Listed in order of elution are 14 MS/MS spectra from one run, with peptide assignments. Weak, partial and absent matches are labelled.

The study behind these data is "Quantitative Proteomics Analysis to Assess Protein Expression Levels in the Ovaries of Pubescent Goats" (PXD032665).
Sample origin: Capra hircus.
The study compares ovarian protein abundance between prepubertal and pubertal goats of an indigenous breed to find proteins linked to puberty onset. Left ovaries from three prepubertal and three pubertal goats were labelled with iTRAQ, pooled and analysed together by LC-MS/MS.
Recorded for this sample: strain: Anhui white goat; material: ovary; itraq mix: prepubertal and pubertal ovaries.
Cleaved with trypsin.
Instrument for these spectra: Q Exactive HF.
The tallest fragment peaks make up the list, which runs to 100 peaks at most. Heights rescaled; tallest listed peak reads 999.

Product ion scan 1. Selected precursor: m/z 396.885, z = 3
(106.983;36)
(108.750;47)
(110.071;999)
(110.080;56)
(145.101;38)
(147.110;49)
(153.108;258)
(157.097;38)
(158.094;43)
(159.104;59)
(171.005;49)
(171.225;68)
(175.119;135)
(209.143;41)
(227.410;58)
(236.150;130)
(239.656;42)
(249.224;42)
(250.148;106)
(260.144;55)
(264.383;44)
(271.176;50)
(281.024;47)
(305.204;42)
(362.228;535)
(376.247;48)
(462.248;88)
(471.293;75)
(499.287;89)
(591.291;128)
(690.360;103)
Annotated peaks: y1 +R (175.119); y3 +C[Propionamide]L (462.248); y4 +E (591.291); y5 +V (690.360); b1 +[iTRAQ8plex]-G (362.228); b2 +H (499.287); b2^2+ (250.148); y1-17 (158.094); y2-17 (271.176); a2 (471.293); immonium H (110.071)
Peptide call: [iTRAQ8plex]-GHVEC[Propionamide]LR, 0.75

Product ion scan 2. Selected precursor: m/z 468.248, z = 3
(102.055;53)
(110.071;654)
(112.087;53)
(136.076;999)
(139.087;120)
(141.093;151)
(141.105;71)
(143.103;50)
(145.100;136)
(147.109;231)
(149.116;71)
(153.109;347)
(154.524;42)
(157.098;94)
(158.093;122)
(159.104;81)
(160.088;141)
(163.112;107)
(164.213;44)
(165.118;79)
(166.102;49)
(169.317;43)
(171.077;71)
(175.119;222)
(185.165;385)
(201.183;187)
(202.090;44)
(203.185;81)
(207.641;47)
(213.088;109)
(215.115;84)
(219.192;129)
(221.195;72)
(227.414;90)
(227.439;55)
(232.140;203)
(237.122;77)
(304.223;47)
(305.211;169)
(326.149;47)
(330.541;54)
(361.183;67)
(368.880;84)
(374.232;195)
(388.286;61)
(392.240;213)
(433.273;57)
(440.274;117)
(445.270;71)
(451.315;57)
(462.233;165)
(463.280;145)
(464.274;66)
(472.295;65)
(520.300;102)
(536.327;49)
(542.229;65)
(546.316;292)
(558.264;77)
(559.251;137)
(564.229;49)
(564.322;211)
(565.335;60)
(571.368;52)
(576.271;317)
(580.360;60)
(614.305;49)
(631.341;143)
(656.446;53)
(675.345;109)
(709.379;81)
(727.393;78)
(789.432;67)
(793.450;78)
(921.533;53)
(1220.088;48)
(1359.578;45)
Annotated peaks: y1 +R (175.119); y2 +G (232.140); y3 +E (361.183); y4 +T (462.233); y5 +N (576.271); y6 +V (675.345); b1 +[iTRAQ8plex]-S (392.240); b2 +A (463.280); b3 +T (564.322); b4 +Y (727.393); y1-17 (158.093); y2-17 (215.115); y5-18 (558.264); y5-17 (559.251); b2-18 (445.270); b3-18 (546.316); b4-18 (709.379); a3 (536.327); immonium E (102.055); immonium R-17 (112.087); immonium Y (136.076); whole tag (305.211)
Peptide call: [iTRAQ8plex]-SATYVNTEGR as its M+1 isotope, 0.99

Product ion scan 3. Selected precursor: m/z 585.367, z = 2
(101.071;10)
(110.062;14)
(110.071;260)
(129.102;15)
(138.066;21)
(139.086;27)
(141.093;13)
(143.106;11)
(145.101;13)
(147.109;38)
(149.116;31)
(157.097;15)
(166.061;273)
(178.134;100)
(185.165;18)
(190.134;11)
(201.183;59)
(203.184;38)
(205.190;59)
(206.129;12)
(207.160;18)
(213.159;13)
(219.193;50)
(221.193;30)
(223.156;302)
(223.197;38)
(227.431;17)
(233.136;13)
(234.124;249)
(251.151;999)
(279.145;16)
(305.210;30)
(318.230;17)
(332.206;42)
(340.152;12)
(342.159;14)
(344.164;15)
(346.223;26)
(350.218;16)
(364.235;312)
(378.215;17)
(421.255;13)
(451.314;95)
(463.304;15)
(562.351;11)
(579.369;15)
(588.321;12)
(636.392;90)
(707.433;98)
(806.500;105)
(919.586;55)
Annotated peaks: y1 +K[iTRAQ8plex] (451.314); y2 +Q (579.369); y3 +G (636.392); y4 +A (707.433); y5 +V (806.500); y6 +I (919.586); b2 +LH (251.151); b3 +I (364.235); b4 +V (463.304); y2-17 (562.351); b2-18 (233.136); b3-18 (346.223); a2 (223.156); int(IV-28) (185.165); int(IV) (213.159); int(HIV) (350.218); int(HIVA) (421.255); immonium Q (101.071); immonium H (110.071); whole tag (305.210)
Peptide call: LHIVAGQK[iTRAQ8plex], 0.99

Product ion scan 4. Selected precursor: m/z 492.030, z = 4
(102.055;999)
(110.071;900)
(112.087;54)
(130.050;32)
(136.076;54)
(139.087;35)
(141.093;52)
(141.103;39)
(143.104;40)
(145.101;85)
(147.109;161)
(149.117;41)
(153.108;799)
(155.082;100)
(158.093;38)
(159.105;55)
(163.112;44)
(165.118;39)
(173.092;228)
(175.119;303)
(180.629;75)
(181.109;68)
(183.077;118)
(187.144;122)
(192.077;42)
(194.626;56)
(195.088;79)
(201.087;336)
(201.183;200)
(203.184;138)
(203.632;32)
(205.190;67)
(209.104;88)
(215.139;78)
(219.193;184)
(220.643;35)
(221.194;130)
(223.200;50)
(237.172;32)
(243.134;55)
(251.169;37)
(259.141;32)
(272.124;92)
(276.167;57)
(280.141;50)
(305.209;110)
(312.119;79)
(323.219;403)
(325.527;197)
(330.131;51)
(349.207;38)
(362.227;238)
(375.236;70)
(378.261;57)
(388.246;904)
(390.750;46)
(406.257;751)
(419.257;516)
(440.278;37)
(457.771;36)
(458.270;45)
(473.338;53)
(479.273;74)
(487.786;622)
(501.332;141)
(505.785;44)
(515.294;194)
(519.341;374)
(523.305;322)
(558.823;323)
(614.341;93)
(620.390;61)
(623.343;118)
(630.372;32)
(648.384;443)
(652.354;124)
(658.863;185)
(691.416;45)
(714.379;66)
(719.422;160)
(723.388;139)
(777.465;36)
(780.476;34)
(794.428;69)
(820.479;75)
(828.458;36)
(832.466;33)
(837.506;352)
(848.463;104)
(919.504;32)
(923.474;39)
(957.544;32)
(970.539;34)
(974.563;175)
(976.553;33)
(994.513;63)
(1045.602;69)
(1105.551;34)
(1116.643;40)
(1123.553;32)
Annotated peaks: y7 (1116.643); y7^2+ (558.823); y8^2+ +E (623.343); y9^2+ +A (658.863); y10^2+ +E (723.388); b1 +[iTRAQ8plex]-T (406.257); b2 +L (519.341); b3 +E (648.384); b4 +A (719.422); b5 +E (848.463); y8-18^2+ (614.341); y10-18^2+ (714.379); b2-18 (501.332); b3-18 (630.372); a1 (378.261); a3 (620.390); int(EAE-18) (312.119); int(EAE) (330.131); immonium E (102.055); immonium H (110.071); immonium R-17 (112.087); whole tag (305.209)
Peptide call: [iTRAQ8plex]-TLEAESHGLDRK[iTRAQ8plex] as its M+1 isotope, 0.65

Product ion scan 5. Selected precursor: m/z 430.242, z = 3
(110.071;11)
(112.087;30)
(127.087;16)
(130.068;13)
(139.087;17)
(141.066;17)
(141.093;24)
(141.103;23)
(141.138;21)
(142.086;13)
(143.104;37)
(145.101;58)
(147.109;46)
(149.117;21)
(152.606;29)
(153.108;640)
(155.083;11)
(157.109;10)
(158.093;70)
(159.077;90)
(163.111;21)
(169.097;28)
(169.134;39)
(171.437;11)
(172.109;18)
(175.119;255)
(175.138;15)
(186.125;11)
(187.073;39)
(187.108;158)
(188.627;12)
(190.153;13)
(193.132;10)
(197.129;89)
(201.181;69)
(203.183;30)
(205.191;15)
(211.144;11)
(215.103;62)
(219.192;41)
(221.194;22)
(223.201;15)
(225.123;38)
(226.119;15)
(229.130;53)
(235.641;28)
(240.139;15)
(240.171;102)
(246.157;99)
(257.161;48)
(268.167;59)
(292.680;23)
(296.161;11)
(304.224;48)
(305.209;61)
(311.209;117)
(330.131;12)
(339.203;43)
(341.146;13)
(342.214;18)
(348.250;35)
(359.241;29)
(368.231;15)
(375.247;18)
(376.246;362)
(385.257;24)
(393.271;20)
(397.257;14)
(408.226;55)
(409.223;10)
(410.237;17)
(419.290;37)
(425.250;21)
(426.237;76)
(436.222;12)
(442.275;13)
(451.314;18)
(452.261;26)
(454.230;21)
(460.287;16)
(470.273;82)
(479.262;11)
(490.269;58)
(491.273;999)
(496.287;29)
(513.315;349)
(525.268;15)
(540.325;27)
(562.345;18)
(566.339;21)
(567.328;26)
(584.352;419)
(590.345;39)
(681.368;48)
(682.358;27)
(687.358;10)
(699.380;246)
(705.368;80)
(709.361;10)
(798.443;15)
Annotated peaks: y1 +R (175.119); y2 +A (246.157); y3 +L (359.241); y4 +T[Dehydrated] (442.275); y5 +A (513.315); y5^2+ (257.161); y6 +A (584.352); y6^2+ (292.680); y7 +D (699.380); y8 +V (798.443); b1 +[iTRAQ8plex]-A (376.246); b2 +D (491.273); b3 +V (590.345); b4 +D (705.368); y1-18 (157.109); y1-17 (158.093); y2-17 (229.130); y3-17 (342.214); y4-17 (425.250); y5-17 (496.287); y6-18 (566.339); y6-17 (567.328); y7-18 (681.368); y7-17 (682.358); b4-18 (687.358); a1 (348.250); a3 (562.345); int(AT[Dehydrated]-28) (127.087); int(AT[Dehydrated]) (155.083); int(DA-28) (159.077); int(T[Dehydrated]L-28) (169.134); int(DA) (187.073); int(DV-28) (187.108); int(T[Dehydrated]L) (197.129); int(DV) (215.103); int(AAT[Dehydrated]) (226.119); int(AT[Dehydrated]L) (268.167); int(DVD) (330.131); int(AAT[Dehydrated]L) (339.203); int(DAAT[Dehydrated]) (341.146); immonium R-17 (112.087)
Peptide call: [iTRAQ8plex]-ADVDAAT[Dehydrated]LAR, 0.90

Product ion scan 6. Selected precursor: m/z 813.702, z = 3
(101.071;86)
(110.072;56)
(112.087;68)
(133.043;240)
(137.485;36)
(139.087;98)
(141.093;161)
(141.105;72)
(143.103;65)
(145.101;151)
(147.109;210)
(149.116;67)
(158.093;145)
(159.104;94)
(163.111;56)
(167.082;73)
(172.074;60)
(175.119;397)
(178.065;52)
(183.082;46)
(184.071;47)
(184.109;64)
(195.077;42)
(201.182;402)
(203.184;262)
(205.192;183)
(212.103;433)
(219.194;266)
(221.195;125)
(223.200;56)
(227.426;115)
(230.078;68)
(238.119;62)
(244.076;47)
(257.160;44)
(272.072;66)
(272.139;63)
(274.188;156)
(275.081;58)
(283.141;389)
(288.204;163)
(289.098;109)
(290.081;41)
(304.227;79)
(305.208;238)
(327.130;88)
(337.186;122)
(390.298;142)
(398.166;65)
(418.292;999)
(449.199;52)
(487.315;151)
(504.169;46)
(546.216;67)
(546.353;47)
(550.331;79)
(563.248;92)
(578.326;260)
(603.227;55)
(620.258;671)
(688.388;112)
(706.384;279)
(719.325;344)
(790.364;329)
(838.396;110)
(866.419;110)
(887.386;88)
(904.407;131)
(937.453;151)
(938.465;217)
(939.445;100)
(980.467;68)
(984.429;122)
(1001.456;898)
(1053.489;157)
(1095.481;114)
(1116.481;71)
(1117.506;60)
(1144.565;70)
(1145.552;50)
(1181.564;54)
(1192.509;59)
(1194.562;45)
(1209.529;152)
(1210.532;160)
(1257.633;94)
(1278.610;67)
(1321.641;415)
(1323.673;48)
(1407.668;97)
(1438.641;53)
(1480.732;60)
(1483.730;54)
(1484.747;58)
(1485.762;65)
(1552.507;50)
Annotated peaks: y1 +R (175.119); y5 (620.258); y6 +V (719.325); y7 +A (790.364); y8 +N (904.407); y9 +P (1001.456); y10 +D (1116.481); b1 +[iTRAQ8plex]-L (418.292); b2 +C[Carbamidomethyl] (578.326); b3 +Q (706.384); b4 +C[Carbamidomethyl] (866.419); b5 +N (980.467); b6 +D (1095.481); b7 +N (1209.529); y1-17 (158.093); y2-17 (272.139); y4-17 (546.216); y5-17 (603.227); y8-17 (887.386); y9-17 (984.429); b7-17 (1192.509); a1 (390.298); a2 (550.331); int(PN-28) (184.109); int(PN) (212.103); int(ND) (230.078); int(C[Carbamidomethyl]N) (275.081); int(PNA) (283.141); int(C[Carbamidomethyl]Q) (289.098); int(DPN) (327.130); int(DPNA) (398.166); immonium Q (101.071); immonium R-17 (112.087); immonium C(cam) (133.043); b7 13C (1210.532)
Peptide call: [iTRAQ8plex]-LC[Carbamidomethyl]QC[Carbamidomethyl]NDNIDPNAVGNC[Carbamidomethyl]NR as its M+1 isotope, 0.98

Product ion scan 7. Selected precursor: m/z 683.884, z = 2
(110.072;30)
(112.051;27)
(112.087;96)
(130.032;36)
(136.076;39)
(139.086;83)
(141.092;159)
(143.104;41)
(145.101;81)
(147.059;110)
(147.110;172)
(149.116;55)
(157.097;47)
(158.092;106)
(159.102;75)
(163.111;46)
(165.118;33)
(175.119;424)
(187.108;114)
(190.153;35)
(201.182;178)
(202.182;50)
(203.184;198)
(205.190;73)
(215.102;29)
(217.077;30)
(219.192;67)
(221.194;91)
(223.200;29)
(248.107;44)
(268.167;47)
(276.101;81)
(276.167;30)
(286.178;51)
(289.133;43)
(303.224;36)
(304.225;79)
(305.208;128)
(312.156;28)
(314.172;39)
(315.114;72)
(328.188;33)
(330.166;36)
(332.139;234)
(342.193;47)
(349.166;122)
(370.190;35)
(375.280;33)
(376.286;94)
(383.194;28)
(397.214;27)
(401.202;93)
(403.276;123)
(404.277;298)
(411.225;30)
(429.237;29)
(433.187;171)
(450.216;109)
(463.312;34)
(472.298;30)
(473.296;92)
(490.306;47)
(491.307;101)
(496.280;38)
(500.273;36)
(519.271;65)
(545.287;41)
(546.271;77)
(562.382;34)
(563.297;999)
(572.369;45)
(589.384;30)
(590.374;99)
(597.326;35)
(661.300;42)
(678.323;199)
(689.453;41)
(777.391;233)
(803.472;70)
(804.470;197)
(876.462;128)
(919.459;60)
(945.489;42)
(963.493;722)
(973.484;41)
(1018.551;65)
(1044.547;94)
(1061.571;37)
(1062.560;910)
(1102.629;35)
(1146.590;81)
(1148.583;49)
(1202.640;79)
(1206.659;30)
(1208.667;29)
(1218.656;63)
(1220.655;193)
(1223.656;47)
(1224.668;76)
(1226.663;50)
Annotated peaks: y1 +R (175.119); y2 +C[Propionamide] (349.166); y3 +T (450.216); y4 +L (563.297); y5 +D (678.323); y6 +V (777.391); y7 +V (876.462); y8 +S (963.493); b1 +[iTRAQ8plex]-V (404.277); b2 +S (491.307); b3 +V (590.374); b4 +V (689.453); b5 +D (804.470); y1-17 (158.092); y2-17 (332.139); y3-17 (433.187); y4-18 (545.287); y4-17 (546.271); y5-17 (661.300); y8-18 (945.489); b2-18 (473.296); b3-18 (572.369); a1 (376.286); a2 (463.312); a3 (562.382); int(SV) (187.108); int(VD) (215.102); int(TC[Propionamide]-28) (248.107); int(SVV-18) (268.167); int(TC[Propionamide]) (276.101); int(SVV) (286.178); int(DLT-18) (312.156); int(VVD) (314.172); int(VDL) (328.188); int(DLT) (330.166); int(SVVD) (401.202); int(VDLT) (429.237); immonium R-17 (112.087)
Peptide call: [iTRAQ8plex]-VSVVDLTC[Propionamide]R, 0.90

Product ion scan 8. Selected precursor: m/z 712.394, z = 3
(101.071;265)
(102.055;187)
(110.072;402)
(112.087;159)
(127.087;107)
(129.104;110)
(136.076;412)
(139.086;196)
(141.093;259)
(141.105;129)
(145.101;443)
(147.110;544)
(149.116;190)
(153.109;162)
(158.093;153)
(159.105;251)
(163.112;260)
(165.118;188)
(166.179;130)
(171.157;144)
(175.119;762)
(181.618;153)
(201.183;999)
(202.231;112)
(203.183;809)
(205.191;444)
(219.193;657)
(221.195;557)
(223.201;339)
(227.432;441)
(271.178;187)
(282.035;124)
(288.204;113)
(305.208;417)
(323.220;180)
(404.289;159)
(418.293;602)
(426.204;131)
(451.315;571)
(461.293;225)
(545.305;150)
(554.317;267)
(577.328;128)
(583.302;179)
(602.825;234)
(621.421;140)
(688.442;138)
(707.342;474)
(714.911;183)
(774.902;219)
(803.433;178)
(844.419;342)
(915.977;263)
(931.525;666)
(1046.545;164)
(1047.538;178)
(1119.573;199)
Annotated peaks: y1 +R (175.119); y2 +L (288.204); y6 (688.442); y9 +GGE (931.525); y10 +N[Deamidated] (1046.545); y13^2+ +ILR (714.911); b4 (707.342); b7^2+ +ILR (545.305); b8^2+ +N[Deamidated] (602.825); b12^2+ (774.902); y1-17 (158.093); y2-17 (271.178); b15-17^2+ (915.977); immonium E (102.055); immonium R-17 (112.087)
Peptide call: [iTRAQ8plex]-GTEDILRN[Deamidated]GGETVSLLR, 0.70

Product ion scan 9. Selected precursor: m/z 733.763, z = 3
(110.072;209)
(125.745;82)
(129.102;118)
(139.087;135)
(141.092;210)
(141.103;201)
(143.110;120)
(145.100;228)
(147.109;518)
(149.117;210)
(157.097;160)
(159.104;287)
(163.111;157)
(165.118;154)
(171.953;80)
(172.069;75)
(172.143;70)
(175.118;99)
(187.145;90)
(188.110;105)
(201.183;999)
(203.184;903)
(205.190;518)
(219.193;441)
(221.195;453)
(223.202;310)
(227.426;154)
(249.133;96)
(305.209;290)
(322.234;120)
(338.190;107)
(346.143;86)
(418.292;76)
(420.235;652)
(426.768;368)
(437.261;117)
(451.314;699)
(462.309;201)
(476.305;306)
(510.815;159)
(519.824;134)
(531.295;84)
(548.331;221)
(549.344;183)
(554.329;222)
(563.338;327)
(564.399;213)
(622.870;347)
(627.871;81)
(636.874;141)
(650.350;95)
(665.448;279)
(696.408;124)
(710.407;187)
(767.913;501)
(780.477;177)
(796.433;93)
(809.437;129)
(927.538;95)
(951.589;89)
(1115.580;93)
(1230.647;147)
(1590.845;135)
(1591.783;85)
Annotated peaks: y1 +K[iTRAQ8plex] (451.314); y2 +L (564.399); y3 +T (665.448); y4 +N[Deamidated] (780.477); y5 +F (927.538); b1 +[iTRAQ8plex]-D (420.235); b2^2+ +K[iTRAQ8plex] (426.768); b3 +V (951.589); b3^2+ (476.305); b4^2+ +S (519.824); b5^2+ +S (563.338); b6^2+ +F (636.874); b7^2+ +F (710.407); b8^2+ +N[Deamidated] (767.913); y8-18 (1230.647); b4-18^2+ (510.815); b5-18^2+ (554.329); b6-18^2+ (627.871); b9-18^2+ (809.437); whole tag (305.209)
Peptide call: [iTRAQ8plex]-DK[iTRAQ8plex]VSSFFN[Deamidated]TLK[iTRAQ8plex], 0.99

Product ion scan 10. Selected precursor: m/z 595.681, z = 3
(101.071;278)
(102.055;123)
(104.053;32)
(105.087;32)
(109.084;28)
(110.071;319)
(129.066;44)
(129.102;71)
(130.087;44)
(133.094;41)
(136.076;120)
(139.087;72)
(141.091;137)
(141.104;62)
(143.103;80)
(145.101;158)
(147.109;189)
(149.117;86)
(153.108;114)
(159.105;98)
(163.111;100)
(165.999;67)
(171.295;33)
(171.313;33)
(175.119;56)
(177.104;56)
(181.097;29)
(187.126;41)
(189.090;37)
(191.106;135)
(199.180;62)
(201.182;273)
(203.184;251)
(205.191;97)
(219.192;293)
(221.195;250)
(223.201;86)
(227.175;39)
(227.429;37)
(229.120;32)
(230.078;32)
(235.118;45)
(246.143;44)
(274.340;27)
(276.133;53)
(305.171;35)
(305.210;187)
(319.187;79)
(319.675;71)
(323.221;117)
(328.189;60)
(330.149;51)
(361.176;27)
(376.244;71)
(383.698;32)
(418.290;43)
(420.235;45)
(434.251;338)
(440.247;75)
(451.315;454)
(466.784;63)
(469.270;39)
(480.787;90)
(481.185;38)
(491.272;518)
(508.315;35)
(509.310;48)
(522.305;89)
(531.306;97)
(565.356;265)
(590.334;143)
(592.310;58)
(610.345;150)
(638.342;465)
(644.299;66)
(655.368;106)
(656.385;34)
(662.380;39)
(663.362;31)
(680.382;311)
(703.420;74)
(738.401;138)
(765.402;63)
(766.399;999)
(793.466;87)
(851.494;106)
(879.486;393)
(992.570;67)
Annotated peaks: y1 +K[iTRAQ8plex] (451.315); y2 +N (565.356); y3 +N[Deamidated] (680.382); y4 +L (793.466); b1 +[iTRAQ8plex]-E (434.251); b2 +G (491.272); b3 +F (638.342); b4 +Q (766.399); b5 +L (879.486); b6 +L (992.570); y3-17 (663.362); a3 (610.345); a4 (738.401); immonium Q (101.071); immonium E (102.055); whole tag (305.210)
Peptide call: [iTRAQ8plex]-EGFQLLLN[Deamidated]NK[iTRAQ8plex], 0.85

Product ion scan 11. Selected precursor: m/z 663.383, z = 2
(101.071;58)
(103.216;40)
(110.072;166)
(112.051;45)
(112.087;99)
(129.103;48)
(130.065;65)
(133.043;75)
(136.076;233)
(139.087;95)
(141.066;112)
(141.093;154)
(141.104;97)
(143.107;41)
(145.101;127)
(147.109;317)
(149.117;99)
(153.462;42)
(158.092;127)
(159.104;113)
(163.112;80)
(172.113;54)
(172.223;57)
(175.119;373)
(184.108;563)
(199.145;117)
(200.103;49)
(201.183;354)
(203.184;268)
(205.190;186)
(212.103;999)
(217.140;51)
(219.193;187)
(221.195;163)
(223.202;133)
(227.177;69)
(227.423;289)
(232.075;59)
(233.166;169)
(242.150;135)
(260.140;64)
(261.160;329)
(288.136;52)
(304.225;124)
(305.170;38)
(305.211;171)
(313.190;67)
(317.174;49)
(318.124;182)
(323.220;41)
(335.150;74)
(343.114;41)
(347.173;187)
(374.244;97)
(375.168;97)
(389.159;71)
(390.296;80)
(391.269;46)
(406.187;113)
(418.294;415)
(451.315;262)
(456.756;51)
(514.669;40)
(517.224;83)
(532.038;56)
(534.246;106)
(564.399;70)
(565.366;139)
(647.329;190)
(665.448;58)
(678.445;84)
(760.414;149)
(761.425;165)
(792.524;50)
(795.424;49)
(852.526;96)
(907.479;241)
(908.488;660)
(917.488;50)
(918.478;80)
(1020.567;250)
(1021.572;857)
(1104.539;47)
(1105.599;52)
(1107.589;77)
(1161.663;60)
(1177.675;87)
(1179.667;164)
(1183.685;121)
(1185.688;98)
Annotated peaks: y1 +R (175.119); y2 +C[Carbamidomethyl] (335.150); y3 +A (406.187); y4 +Q (534.246); y5 +I (647.329); y6 +I (760.414); y7 +F (907.479); b1 +[iTRAQ8plex]-I (418.294); b2 +F (565.366); b3 +I (678.445); y1-17 (158.092); y2-17 (318.124); y3-17 (389.159); y4-17 (517.224); immonium Q (101.071); immonium R-17 (112.087); immonium C(cam) (133.043); whole tag (305.211); y7 13C (908.488)
Peptide call: [iTRAQ8plex]-IFIIQAC[Carbamidomethyl]R as its M+1 isotope, 0.70 or [iTRAQ8plex]-IFLLQAC[Carbamidomethyl]R as its M+1 isotope, 0.10 or [iTRAQ8plex]-LFIIQAC[Carbamidomethyl]R as its M+1 isotope, 0.10
Leucine and isoleucine cannot be told apart here.

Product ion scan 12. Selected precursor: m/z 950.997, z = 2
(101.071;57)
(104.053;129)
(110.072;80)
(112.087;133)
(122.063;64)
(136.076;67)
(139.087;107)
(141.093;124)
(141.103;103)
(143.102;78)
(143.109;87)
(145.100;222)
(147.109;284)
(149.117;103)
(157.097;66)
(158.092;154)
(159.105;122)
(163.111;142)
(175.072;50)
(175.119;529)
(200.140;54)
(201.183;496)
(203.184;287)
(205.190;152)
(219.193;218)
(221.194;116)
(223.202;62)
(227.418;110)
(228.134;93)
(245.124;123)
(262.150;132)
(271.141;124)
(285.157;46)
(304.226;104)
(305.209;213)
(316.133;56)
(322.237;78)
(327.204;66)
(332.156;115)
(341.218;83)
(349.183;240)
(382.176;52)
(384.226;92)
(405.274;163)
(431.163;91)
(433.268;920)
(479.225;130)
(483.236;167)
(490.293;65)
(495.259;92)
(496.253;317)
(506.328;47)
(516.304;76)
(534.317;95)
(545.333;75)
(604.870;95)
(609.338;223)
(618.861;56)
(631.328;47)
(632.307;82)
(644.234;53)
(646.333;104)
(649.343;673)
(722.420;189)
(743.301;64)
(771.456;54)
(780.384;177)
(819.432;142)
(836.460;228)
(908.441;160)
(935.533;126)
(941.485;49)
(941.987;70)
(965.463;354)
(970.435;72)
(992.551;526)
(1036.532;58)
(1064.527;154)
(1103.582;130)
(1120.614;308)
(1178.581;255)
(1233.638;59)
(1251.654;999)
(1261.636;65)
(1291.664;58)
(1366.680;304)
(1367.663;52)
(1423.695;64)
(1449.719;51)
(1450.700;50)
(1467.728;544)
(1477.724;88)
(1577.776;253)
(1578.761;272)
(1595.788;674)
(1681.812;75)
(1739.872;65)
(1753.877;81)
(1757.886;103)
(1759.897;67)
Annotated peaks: y1 +R (175.119); y2 +S (262.150); y3 +S (349.183); y4 +F (496.253); y5 +L (609.338); y6 +L (722.420); y7 +N (836.460); y8 +V (935.533); y9 +G (992.551); y10 +Q (1120.614); y11 +M (1251.654); y12 +D (1366.680); y13 +T (1467.728); b1 +[iTRAQ8plex]-Q (433.268); b2 +T (534.317); b3 +D (649.343); b4 +M (780.384); b5 +Q (908.441); b6 +G (965.463); b7 +V (1064.527); b8 +N (1178.581); b9 +L (1291.664); y1-17 (158.092); y2-17 (245.124); y3-17 (332.156); y4-17 (479.225); y7-17 (819.432); y10-17 (1103.582); y11-18 (1233.638); y13-18 (1449.719); y13-17 (1450.700); b2-18 (516.304); b3-18 (631.328); b3-17 (632.307); a1 (405.274); a2 (506.328); precursor-18^2+ (941.485); precursor-17^2+ (941.987); int(GV) (157.097); int(SS) (175.072); int(NL-28) (200.140); int(NL) (228.134); int(GVN) (271.141); int(QGV) (285.157); int(VNL) (327.204); int(NLL) (341.218); int(GVNL) (384.226); immonium Q (101.071); immonium M (104.053); immonium R-17 (112.087)
Peptide call: [iTRAQ8plex]-QTDMQGVNLLFSSR as its M+1 isotope, 0.99

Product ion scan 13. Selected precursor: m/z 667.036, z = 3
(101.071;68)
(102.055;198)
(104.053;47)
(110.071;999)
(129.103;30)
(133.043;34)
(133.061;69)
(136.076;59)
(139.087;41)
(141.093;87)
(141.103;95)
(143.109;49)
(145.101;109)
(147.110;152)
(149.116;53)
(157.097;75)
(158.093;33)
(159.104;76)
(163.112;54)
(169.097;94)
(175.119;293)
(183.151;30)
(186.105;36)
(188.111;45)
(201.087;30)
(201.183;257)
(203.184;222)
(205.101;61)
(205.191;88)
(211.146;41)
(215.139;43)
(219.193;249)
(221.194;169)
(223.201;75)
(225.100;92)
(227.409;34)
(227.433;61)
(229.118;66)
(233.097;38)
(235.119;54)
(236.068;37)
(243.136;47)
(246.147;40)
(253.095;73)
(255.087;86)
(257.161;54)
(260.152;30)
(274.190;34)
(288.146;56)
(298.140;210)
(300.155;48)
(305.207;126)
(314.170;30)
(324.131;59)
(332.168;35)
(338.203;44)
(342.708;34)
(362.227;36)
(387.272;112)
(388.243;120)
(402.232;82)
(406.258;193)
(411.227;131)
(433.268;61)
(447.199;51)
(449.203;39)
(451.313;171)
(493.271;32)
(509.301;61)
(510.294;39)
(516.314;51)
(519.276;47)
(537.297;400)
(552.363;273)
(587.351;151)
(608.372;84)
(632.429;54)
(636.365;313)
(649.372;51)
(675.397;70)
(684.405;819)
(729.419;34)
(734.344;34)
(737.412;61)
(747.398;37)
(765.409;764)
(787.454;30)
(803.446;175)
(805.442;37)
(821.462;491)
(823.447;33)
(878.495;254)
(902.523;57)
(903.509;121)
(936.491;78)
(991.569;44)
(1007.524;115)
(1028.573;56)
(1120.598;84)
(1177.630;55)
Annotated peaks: y1 +R (175.119); y2 +V (274.190); y3 +L (387.272); y4 +E (516.314); y5 +A (587.351); y6 +P (684.405); y6^2+ (342.708); y7 +H (821.462); y8 +D (936.491); y9 +A (1007.524); y10 +I (1120.598); b1 +[iTRAQ8plex]-T (406.258); b2 +M (537.297); b3 +V (636.365); b4 +E (765.409); b5 +I (878.495); b6 +I (991.569); b8 +AD (1177.630); y1-17 (158.093); y2-17 (257.161); y7-18 (803.446); y7-18^2+ (402.232); b4-18 (747.398); b14-18^2+ (903.509); a2 (509.301); a3 (608.372); a4 (737.412); int(PA-28) (141.103); int(PA) (169.097); int(AE) (201.087); int(EI-28) (215.139); int(DH-28) (225.100); int(VE) (229.118); int(HP) (235.119); int(EI) (243.136); int(DH) (253.095); int(PAE) (298.140); int(IAD) (300.155); int(AEL) (314.170); int(ADH) (324.131); int(PAEL) (411.227); int(PAELV) (510.294); immonium E (102.055); immonium M (104.053); immonium H (110.071)
Peptide call: [iTRAQ8plex]-TMVEIIADHPAELVR as its M+1 isotope, 0.99

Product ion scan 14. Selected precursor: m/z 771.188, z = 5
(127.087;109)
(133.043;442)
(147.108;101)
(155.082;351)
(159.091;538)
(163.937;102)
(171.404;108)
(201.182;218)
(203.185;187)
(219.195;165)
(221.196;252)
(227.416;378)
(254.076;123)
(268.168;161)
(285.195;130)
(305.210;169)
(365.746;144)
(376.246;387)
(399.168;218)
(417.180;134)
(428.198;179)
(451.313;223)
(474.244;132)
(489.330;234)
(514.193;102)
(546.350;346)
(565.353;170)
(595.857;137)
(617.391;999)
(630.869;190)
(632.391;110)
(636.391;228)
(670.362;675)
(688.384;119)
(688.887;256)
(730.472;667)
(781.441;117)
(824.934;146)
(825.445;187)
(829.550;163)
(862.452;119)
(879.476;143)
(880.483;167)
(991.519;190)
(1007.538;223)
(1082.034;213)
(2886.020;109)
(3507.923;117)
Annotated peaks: y4 (474.244); y6 +PV (670.362); y9^2+ +ASK[iTRAQ8plex] (630.869); y10^2+ +D (688.384); y12^2+ +SW (824.934); b1 +[iTRAQ8plex]-A (376.246); b2 +L (489.330); b3 +G (546.350); b4 +A (617.391); b5 +L (730.472); b6 +V (829.550); int(PG-28) (127.087); int(PG) (155.082); int(PDW) (399.168); int(PGLC[Carbamidomethyl]) (428.198); int(PDWD) (514.193); immonium C(cam) (133.043); immonium W (159.091); whole tag (305.210); y10^2+ 13C (688.887)
Peptide call: [iTRAQ8plex]-ALGALVDSC[Carbamidomethyl]APGLC[Carbamidomethyl]PDWDSWDASK[iTRAQ8plex]PVNNAR as its M+1 isotope, 0.90